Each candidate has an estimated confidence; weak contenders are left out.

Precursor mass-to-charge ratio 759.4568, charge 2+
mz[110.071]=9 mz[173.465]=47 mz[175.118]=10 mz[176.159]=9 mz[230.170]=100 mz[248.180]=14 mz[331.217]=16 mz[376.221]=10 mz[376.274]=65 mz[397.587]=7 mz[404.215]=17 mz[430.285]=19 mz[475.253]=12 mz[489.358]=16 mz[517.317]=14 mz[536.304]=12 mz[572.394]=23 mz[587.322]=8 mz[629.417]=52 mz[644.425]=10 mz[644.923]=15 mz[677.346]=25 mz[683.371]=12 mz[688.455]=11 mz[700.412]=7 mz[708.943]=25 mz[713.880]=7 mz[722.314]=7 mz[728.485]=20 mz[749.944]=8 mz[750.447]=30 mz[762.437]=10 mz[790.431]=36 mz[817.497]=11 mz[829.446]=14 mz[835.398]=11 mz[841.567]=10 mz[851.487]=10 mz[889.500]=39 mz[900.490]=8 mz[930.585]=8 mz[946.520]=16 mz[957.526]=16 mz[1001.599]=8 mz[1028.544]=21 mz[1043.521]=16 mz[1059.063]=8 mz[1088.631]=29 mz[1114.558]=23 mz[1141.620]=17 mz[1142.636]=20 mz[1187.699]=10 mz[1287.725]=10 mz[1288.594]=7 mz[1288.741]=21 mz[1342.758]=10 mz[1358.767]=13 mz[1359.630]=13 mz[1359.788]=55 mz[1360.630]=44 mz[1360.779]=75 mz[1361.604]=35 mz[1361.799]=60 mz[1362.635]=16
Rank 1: (+229.16)-TVSC(+57.02)LVGPVK(+229.16)
Assignment confidence: secure
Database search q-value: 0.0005
Source protein: WD40 repeat-containing protein (CTHT_0010010, G0S0H2)
Species: Chaetomium thermophilum
Neutral mass: 1516.899 Da
Order not fixed by the main ion series: P8-V9
Peaks accounted for:
mz[110.071]=9 [none] mz[173.465]=47 [none] mz[175.118]=10 [none] mz[176.159]=9 [none] mz[230.170]=100 [cleaved tag] mz[248.180]=14 [none] mz[331.217]=16 [b1] mz[376.221]=10 [none] mz[376.274]=65 [y1] mz[397.587]=7 [none] mz[404.215]=17 [none] mz[430.285]=19 [b2] mz[475.253]=12 [none] mz[489.358]=16 [none] mz[517.317]=14 [b3] mz[536.304]=12 [y8-NH3 2+] mz[572.394]=23 [y3] mz[587.322]=8 [none] mz[629.417]=52 [y4] mz[644.425]=10 [none] mz[644.923]=15 [none] mz[677.346]=25 [b4] mz[683.371]=12 [none] mz[688.455]=11 [none] mz[700.412]=7 [none] mz[708.943]=25 [none] mz[713.880]=7 [none] mz[722.314]=7 [none] mz[728.485]=20 [y5] mz[749.944]=8 [none] mz[750.447]=30 [parent-H2O 2+] mz[762.437]=10 [a5] mz[790.431]=36 [b5] mz[817.497]=11 [none] mz[829.446]=14 [none] mz[835.398]=11 [none] mz[841.567]=10 [y6] mz[851.487]=10 [none] mz[889.500]=39 [b6] mz[900.490]=8 [none] mz[930.585]=8 [none] mz[946.520]=16 [b7] mz[957.526]=16 [none] mz[1001.599]=8 [y7] mz[1028.544]=21 [none] mz[1043.521]=16 [none] mz[1059.063]=8 [none] mz[1088.631]=29 [y8] mz[1114.558]=23 [none] mz[1141.620]=17 [none] mz[1142.636]=20 [b9] mz[1187.699]=10 [y9] mz[1287.725]=10 [none] mz[1288.594]=7 [none] mz[1288.741]=21 [none] mz[1342.758]=10 [none] mz[1358.767]=13 [none] mz[1359.630]=13 [none] mz[1359.788]=55 [none] mz[1360.630]=44 [none] mz[1360.779]=75 [none] mz[1361.604]=35 [none] mz[1361.799]=60 [none] mz[1362.635]=16 [none]

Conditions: Species sampled: Thermochaetoides thermophila. Sample details: strain: CGMCC 3.17990; material: mycelium; medium: CCM medium; time: 3 days growth; temperature: 30, 50 and 55 °C mixed in one TMT set; fraction: 5. The proteins underwent trypsin digestion. Mass spectrometer Q Exactive Plus, fragmentation HCD.